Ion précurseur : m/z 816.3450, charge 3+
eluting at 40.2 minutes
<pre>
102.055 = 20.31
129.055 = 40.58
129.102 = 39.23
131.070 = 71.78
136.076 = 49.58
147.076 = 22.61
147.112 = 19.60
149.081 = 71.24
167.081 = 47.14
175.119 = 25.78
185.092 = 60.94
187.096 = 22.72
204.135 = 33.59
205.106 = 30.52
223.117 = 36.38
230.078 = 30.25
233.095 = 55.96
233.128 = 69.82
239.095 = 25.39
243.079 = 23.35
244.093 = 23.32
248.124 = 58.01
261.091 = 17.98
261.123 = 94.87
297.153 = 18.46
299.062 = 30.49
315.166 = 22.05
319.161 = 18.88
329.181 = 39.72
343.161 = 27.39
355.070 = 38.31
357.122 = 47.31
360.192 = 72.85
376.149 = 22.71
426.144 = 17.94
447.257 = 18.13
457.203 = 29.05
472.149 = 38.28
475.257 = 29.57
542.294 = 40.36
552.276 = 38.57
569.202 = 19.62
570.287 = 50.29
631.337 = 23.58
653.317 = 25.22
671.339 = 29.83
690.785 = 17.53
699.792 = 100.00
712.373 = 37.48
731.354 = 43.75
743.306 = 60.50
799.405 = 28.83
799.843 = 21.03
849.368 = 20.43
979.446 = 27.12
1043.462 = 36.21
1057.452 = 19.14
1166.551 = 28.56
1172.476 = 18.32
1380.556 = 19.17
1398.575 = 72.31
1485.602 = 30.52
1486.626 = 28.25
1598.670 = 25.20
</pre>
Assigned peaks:
  147.11 y1 +K
  204.14 y2 +G
  319.16 y3 +D
  447.26 y4 +K
  712.37 y6 +HQ
  1057.45 y9 +DDD
  1172.48 y10 +D
  1398.58 y12 +PE
  699.79 y12(2+)
  1485.60 y13 +S
  743.31 y13(2+)
  1598.67 y14 +L
  799.84 y14(2+)
  979.45 y17(2+) +PYV
  261.09 b2 +EM
  129.10 y1-18
  1380.56 y12-18
  690.79 y12-18(2+)
  243.08 b2-18
  357.12 b3-18
  472.15 b4-18
  569.20 b5-18
  102.06 a1
  233.10 a2
  360.19 int PYV
  376.15 int DPY
  136.08 imm. Y
Shortlist:
  EMNDPYVLSPEDDDDHQKDGK | secure
Chemical formula: C101H151N27O42S; Bonds covered: 12 of 20; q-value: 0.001; Neutral mass: 2446.013 Da; Order not shown by the fragments: E1-M2, N3-D4, P5-V7, P10-E11, H16-Q17

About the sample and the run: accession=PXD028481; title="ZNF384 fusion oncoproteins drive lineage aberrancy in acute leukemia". The biological material was derived from Homo sapiens. Proteins were proteolysed with trypsin. Acquisition: HCD on Q Exactive.